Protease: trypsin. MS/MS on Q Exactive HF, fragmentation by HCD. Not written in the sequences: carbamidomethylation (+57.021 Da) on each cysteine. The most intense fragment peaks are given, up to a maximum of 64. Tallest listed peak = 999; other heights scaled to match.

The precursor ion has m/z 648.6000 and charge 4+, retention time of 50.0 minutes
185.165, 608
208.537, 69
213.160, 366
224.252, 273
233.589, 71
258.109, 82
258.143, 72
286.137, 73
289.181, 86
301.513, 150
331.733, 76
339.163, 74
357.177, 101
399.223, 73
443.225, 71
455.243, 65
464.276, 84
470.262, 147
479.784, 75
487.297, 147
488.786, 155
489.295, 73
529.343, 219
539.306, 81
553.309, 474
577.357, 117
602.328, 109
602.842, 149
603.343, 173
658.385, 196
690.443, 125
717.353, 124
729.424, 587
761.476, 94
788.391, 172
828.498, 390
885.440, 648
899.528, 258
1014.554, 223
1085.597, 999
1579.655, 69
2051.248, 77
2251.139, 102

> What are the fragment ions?
y4 487.30
y5 602.33
y6 717.35
y7 788.39
y8 885.44
y8^2+ 443.23
b4 464.28
b5 577.36
b5^2+ 289.18
b6 690.44
b7 761.48
b9^2+ 488.79
b10^2+ 553.31
b11^2+ 602.84
b9-H2O^2+ 479.78
int(DLQ) 357.18
b11^2+ isotope 603.34

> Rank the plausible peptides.
RVAHLIATNEVLQNFPADDLQAR, very strong, 99%
Likely co-fragmented peptide: VIADAVAEGLIAR, 2+, precursor 649.38. Ions: b2 213.16, b4 399.22, b5 470.26, y5 529.34, y6 658.39, y7 729.42, y8 828.50, y9 899.53, y10 1014.55, y11 1085.60